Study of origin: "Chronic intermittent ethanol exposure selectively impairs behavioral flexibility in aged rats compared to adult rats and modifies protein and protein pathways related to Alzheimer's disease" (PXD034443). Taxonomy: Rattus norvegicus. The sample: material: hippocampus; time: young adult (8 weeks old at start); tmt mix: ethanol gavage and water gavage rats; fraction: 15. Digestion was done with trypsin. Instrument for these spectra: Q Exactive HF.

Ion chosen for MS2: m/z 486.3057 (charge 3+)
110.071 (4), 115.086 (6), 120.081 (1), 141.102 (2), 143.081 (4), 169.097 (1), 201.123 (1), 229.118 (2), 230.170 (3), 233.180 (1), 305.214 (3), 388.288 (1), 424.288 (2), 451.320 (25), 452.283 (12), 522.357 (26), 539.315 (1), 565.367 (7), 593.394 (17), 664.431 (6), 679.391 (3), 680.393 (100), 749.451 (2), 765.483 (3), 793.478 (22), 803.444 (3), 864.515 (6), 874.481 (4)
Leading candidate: (tmtpro)-FIDIAAAK(tmtpro)
Confidence in the match: 99%
Next best: none close
Mass error: +0.4 ppm | Backbone bonds with an ion: 7 of 7 | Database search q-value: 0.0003 | Protein match: DnaJ homolog subfamily C member 3 (Dnajc3, Q9R0T3) | Protein positions: 439-446 | Organism: Rattus norvegicus | Residues whose order the peaks leave open: none
Assigned peaks:
m/z 451.320: y(1)
m/z 522.357: y(2)
m/z 593.394: y(3)
m/z 664.431: y(4)
m/z 452.283: b(1)
m/z 565.367: b(2)
m/z 680.393: b(3)
m/z 793.478: b(4)
m/z 864.515: b(5)
m/z 424.288: a(1)
m/z 765.483: a(4)
m/z 115.086: int AA-CO
m/z 143.081: int AA
m/z 201.123: int ID-CO
m/z 229.118: int ID
m/z 120.081: imm F
m/z 305.214: whole tag